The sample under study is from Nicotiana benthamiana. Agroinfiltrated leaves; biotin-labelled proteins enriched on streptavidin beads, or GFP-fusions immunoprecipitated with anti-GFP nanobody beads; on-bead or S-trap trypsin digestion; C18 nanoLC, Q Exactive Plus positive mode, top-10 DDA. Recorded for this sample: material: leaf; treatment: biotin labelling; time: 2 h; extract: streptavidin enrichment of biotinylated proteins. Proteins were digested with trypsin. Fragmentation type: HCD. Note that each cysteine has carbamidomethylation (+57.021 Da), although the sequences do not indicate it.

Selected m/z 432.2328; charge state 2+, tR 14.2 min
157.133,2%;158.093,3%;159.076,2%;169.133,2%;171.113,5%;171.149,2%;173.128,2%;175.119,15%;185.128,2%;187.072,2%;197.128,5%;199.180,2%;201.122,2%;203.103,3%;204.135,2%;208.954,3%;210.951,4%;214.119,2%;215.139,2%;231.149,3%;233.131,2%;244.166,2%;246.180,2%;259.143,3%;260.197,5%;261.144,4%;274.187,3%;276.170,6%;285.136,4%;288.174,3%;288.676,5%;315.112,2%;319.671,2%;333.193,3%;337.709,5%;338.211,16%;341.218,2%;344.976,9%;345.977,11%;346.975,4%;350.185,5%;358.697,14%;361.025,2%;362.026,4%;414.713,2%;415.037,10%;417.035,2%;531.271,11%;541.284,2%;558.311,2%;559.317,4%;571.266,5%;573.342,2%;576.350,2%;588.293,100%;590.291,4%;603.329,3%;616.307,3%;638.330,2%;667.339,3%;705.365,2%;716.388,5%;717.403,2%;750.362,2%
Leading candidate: FKGPCVR [99%]
Mods: only the fixed ones | Chemical formula: C38H62N12O9S | Calculated monoisotopic mass: 862.4483 Da | Precursor mass error: +3.1 ppm | Share of listed intensity explained: 50% | Backbone bonds with an ion: 5 of 6 | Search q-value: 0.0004
Peak labels:
- 175.119: y1 +R
- 274.187: y2 +V
- 531.271: y4 +PC
- 588.293: y5 +G
- 716.388: y6 +K
- 358.697: y6^2
- 276.170: b2 +FK
- 333.193: b3 +G
- 158.093: y1-NH3
- 571.266: y5-NH3
- 350.185: y6-NH3^2
- 259.143: b2-NH3
- 315.112: int. GPC